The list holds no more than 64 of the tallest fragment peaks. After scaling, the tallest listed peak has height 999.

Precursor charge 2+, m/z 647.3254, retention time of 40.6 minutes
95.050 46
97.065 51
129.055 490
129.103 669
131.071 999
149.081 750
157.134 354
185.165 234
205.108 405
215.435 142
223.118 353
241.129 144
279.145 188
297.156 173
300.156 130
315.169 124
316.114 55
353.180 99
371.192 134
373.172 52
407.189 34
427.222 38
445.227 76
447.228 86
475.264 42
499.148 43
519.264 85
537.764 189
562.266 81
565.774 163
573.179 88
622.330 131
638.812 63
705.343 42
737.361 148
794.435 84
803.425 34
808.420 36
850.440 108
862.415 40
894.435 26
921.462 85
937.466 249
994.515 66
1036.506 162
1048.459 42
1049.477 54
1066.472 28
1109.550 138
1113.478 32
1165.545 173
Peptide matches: {"KEDALDFSNVR": 0.90}
Modified residues: none; Formula: C55H88N16O20; Precursor mass error: +0.1 ppm; Intensity explained: 11%; Bond coverage: 7 of 10; From protein: Uncharacterized protein PF3D7_1120000 (PF11_0207, Q8IIG7); Precursor neutral mass: 1292.636 Da
Annotated peaks:
95.050 46 ?
97.065 51 ?
129.055 490 ?
129.103 669 ?
131.071 999 ?
149.081 750 ?
157.134 354 ?
185.165 234 ?
205.108 405 ?
215.435 142 ?
223.118 353 ?
241.129 144 ?
279.145 188 ?
297.156 173 ?
300.156 130 ?
315.169 124 ?
316.114 55 ?
353.180 99 ?
371.192 134 ?
373.172 52 b3
407.189 34 ?
427.222 38 ?
445.227 76 ?
447.228 86 ?
475.264 42 y4
499.148 43 ?
519.264 85 ?
537.764 189 ?
562.266 81 ?
565.774 163 ?
573.179 88 ?
622.330 131 y5
638.812 63 p-NH3^2
705.343 42 ?
737.361 148 y6
794.435 84 ?
803.425 34 ?
808.420 36 ?
850.440 108 y7
862.415 40 ?
894.435 26 ?
921.462 85 ?
937.466 249 ?
994.515 66 ?
1036.506 162 y9
1048.459 42 ?
1049.477 54 ?
1066.472 28 ?
1109.550 138 ?
1113.478 32 ?
1165.545 173 y10

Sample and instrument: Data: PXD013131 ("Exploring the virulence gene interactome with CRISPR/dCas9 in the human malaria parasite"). Origin (species): Plasmodium falciparum 3D7. Experimental condition: strain: 3D7. Protease used: trypsin. Fragment spectra were generated by HCD and measured on Q Exactive HF-X.